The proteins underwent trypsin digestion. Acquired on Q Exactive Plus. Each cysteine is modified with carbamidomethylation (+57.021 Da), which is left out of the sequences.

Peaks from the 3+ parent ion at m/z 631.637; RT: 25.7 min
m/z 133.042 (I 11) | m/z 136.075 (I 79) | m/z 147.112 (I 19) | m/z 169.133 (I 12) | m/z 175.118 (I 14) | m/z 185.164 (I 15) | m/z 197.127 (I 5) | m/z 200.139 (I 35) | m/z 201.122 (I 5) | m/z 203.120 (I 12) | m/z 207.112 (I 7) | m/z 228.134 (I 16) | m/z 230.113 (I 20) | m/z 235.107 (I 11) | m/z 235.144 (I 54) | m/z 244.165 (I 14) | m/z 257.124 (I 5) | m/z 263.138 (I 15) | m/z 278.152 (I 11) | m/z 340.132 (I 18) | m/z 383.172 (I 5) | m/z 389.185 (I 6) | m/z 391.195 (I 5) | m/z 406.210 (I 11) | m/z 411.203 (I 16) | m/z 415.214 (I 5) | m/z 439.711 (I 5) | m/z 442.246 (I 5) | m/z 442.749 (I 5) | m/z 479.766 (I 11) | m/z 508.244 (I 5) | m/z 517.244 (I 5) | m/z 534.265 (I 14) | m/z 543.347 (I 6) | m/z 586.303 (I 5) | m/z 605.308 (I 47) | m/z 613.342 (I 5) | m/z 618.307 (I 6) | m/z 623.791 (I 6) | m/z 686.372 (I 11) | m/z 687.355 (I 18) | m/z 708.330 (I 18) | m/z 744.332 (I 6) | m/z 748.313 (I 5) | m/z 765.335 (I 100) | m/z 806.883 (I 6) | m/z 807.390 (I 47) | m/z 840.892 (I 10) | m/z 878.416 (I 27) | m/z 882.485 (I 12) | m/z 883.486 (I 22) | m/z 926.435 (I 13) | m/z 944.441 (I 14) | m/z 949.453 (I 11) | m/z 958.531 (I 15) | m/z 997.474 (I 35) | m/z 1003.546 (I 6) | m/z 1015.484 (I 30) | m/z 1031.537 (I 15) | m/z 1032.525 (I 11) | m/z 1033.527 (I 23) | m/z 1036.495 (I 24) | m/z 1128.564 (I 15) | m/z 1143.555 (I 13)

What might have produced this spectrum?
{"YVQEHSLSALCAQQMK": 0.99}

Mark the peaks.
y6	765.335
imm Y	136.075
a2	235.144
y5	605.308
internal VQ-CO	200.139
b9-H2O	997.474
b9	1015.484
y7	878.416
y9	1036.495
y1	147.112
internal VQ	228.134
b2	263.138
b10	1128.564
y4	534.265
b8	944.441
b8-H2O	926.435
y2	278.152
y8	949.453
imm C(cam)	133.042
y3	406.210
b6	744.332
y14-H2O++	806.883
y3-NH3	389.185
y4-NH3	517.244
y6-NH3	748.313
y7++	439.711
b9++	508.244
b3	391.195
y6++	383.172
internal QQ	257.124
internal SL	201.122

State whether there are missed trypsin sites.
None were missed.

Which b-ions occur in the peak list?
b2, b3, b6, b8, b9 and b10.

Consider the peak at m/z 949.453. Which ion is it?
m/z 949.453 represents y8, namely the last 8 residues (ALCAQQMK), charge 1+.

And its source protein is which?
Vitellogenin (NEZAVI_LOCUS342, A0A9P0E2W5), residues 1401 to 1416.